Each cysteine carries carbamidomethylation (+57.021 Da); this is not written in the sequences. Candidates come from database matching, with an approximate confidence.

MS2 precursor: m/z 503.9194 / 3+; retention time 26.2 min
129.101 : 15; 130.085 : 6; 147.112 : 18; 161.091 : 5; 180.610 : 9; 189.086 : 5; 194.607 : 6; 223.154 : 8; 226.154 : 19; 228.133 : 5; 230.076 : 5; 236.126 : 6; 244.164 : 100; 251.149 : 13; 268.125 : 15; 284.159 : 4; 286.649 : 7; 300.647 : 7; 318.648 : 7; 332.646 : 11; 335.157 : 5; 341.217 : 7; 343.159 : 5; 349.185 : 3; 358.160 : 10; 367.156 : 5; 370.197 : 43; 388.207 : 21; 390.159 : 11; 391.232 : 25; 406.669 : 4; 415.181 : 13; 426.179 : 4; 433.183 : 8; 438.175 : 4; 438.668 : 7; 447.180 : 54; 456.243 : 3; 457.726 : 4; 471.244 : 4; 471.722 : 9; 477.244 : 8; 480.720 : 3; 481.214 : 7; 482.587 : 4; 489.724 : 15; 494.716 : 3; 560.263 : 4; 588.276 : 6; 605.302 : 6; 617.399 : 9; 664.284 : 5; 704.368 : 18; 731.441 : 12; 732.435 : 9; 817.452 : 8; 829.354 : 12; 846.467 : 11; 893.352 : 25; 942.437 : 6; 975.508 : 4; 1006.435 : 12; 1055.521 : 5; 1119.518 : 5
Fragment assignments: y2+ 244.16; b7++ 447.18; b3-H2O+ 370.20; b7+ 893.35; y3+ 391.23; b3+ 388.21; y2-H2O+ 226.15; y1+ 147.11; b4++ 268.13; y1-H2O+ 129.10; b2+ 251.15; b8+ 1006.44; y6+ 731.44; b7-CH4SO+ 829.35; y7+ 846.47; b6++ 390.16; b5++ 332.65; y5+ 617.40; a2+ 223.15; int NIL 341.22; b7-NH3++ 438.67; y1-NH3+ 130.09; b8-CH4SO+ 942.44; b3++ 194.61; b5+ 664.28; b9+ 1119.52; int NI 228.13; int N[Deamidated]N 230.08; b9-CH4SO+ 1055.52; int N[Deamidated]NI 343.16; b9++ 560.26; precursor-CH4SO+++ 482.59; b7-H2O++ 438.18; b4-CH4SO+ 471.24; y8+ 975.51; b8-H2O++ 494.72; int N[Deamidated]NIL 456.24
Putative peptide: HIHM[Oxidation]EN[Deamidated]NILFPK (more likely than not) or HIHM[Oxidation]ENN[Deamidated]ILFPK (less likely)
Precursor neutral mass: 1508.736 Da

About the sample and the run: The biological source of the sample is Flavobacterium johnsoniae UW101. Sample conditions: strain: UW101; material: soluble fraction; extract: SDS-PAGE gel bands, trypsin digest. Protease for the digest: trypsin. Data acquired on Orbitrap Fusion Lumos.